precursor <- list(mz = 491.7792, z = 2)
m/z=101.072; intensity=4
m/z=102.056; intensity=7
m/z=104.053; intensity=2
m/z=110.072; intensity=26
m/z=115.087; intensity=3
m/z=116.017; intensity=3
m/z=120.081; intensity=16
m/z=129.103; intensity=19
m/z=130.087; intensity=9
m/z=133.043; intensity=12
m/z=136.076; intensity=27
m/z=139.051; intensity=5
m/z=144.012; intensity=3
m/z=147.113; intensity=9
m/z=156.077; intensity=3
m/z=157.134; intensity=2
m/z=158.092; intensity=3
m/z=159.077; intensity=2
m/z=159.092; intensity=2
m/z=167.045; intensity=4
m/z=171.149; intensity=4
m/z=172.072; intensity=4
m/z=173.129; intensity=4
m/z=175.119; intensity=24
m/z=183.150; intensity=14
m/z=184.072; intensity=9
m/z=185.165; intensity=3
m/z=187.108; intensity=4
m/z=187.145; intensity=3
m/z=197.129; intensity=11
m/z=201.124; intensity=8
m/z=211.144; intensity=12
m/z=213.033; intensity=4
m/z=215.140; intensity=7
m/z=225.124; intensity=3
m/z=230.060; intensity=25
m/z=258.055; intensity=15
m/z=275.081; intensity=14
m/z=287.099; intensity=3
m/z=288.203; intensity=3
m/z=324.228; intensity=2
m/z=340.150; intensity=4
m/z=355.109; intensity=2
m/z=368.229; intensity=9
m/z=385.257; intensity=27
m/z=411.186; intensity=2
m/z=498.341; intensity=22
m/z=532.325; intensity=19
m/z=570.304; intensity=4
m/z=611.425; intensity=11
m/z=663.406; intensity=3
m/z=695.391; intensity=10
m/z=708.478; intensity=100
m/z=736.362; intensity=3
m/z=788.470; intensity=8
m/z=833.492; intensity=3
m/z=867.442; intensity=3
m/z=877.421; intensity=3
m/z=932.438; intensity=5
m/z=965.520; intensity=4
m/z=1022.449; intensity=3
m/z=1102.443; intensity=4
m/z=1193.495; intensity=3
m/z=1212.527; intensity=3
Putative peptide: C[+57.0215]NPIIPLR (prob. 99%)
Modifications: carbamidomethylation on C1 | Formula: C43H75N13O11S | Theoretical neutral mass: 981.5430 Da | Intensity explained: 46% | Bond coverage: 6 of 7 | Order not fixed by the main ion series: C1-N2
Interpreted peaks:
133.04 a1
158.09 y1-NH3
175.12 y1
183.15 int. PI-CO
211.14 int. PI
258.06 b2-NH3
275.08 b2
288.20 y2
324.23 int. PII
355.11 b3-NH3
368.23 y3-NH3
385.26 y3
498.34 y4
611.43 y5
708.48 y6

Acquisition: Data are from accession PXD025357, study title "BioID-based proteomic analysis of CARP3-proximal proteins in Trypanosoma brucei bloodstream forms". The sample under study is from Trypanosoma brucei. Sample details: material: cells; time: bloodstream form. Proteolysis: trypsin. The measurements were made on Q Exactive. The software merged each recognised isotope cluster into one peak at charge 1.